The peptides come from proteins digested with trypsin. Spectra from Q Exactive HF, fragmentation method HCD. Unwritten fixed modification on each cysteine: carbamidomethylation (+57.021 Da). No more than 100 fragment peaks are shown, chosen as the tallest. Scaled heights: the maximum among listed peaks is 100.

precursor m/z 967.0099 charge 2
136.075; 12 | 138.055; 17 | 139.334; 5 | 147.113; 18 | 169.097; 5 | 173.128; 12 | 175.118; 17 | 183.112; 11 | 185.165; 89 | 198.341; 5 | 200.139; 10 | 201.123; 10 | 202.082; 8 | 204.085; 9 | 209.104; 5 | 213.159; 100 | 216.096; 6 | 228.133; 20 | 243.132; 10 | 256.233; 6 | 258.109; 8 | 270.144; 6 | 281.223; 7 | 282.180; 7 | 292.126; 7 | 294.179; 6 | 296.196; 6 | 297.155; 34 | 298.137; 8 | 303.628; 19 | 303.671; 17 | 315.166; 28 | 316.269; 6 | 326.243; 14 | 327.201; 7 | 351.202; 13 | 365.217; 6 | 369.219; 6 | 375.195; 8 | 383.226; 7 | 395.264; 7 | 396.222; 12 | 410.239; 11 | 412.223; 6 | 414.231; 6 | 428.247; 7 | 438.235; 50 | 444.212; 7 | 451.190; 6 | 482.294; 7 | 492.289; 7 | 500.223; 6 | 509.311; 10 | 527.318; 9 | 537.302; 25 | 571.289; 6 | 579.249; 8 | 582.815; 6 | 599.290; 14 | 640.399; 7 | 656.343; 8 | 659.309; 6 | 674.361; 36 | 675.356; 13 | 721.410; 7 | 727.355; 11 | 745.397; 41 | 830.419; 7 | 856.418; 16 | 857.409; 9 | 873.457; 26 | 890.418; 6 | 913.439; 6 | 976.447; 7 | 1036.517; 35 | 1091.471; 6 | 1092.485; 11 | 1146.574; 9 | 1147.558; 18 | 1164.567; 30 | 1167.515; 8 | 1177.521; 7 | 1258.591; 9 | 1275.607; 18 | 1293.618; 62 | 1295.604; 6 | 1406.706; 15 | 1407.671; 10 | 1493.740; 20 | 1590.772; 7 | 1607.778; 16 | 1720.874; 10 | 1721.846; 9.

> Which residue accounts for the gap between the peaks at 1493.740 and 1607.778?
The peaks are 114.038 apart, matching asparagine (N) with residue mass 114.043.

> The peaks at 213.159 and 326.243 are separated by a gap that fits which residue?
The step is 113.084; leucine or isoleucine (L/I) has residue mass 113.084 and matches it.

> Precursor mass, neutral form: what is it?
1932.005 Da, obtained as 2 × (m/z − 1.00728).

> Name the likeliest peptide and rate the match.
IVLNSIEQYQAHVSGFK, very strong

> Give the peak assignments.
y1+ 147.113, y2+ 294.179, y3+ 351.202, y4+ 438.235, y5+ 537.302, y6+ 674.361, y7+ 745.397, y8+ 873.457, y9+ 1036.517, y10+ 1164.567, y11+ 1293.618, y12+ 1406.706, y13+ 1493.740, y14+ 1607.778, y15+ 1720.874, b2+ 213.159, b3+ 326.243, b5+ 527.318, b6+ 640.399, y10-H2O+ 1146.574, y10-NH3+ 1147.558, y11-H2O+ 1275.607, b5-H2O+ 509.311, a2+ 185.165, internal SI-CO 173.128, internal SI-H2O 183.112, internal LN-CO 200.139, internal SI 201.123, internal NS 202.082, internal AH 209.104, internal LN 228.133, internal IE 243.132, internal EQ 258.109, internal QY 292.126, internal LNS-H2O 297.155, internal LNS 315.166, internal VLN 327.201, internal VLNS 414.231, internal LNSI 428.247, internal YQAH 500.223, immonium Y 136.075

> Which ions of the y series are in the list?
y1, y2, y3, y4, y5, y6, y7, y8, y9, y10, y11, y12, y13, y14 and y15.

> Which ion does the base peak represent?
You are looking at b2+ at m/z 213.159, which corresponds to the first 2 residues (IV), charge 1+.